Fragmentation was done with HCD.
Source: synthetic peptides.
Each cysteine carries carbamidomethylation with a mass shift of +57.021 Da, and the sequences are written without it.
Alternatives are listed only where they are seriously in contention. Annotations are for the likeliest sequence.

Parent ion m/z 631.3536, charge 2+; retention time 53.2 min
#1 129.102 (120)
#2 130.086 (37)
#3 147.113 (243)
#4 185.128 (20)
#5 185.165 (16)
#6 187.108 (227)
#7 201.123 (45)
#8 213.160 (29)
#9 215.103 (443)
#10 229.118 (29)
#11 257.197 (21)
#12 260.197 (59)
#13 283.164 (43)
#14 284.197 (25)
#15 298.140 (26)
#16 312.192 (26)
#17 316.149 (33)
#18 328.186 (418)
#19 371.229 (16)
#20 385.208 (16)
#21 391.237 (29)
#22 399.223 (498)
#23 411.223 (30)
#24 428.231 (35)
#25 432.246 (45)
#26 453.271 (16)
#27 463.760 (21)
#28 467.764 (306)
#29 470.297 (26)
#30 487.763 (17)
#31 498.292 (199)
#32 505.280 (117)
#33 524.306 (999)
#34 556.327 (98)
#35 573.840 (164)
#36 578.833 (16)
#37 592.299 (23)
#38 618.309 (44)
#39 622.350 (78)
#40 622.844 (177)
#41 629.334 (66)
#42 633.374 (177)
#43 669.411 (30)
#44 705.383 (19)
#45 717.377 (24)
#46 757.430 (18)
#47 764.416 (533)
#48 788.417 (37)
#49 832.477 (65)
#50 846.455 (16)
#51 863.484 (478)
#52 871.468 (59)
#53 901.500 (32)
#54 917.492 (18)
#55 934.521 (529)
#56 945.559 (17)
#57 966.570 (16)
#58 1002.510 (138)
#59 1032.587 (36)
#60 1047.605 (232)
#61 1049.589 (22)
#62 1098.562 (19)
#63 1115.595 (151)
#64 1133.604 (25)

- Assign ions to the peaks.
  147.113  y1
260.197  y2
391.237  y3
505.280  y4
633.374  y5
764.416  y6
863.484  y7
432.246  y7++
934.521  y8
467.764  y8++
1047.605  y9
524.306  y9++
573.840  y10++
215.103  b2
328.186  b3
399.223  b4
498.292  b5
629.334  b6
757.430  b7
871.468  b8
1002.510  b9
1115.595  b10
129.102  y1-H2O
130.086  y1-NH3
846.455  y7-NH3
917.492  y8-NH3
1098.562  b10-NH3
187.108  a2
371.229  a4
470.297  a5
622.350  precursor-H2O++
622.844  precursor-NH3++
185.128  int LA
185.165  int VL-CO
213.160  int VL
284.197  int VLA

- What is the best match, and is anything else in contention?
  #1 DVLAVMKNMLK, secure

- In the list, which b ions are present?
  b2, b3, b4, b5, b6, b7, b8, b9 and b10.

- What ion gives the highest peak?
  Ion y9++ is the peak at m/z 524.306: the last 9 residues (LAVMKNMLK), charge 2+.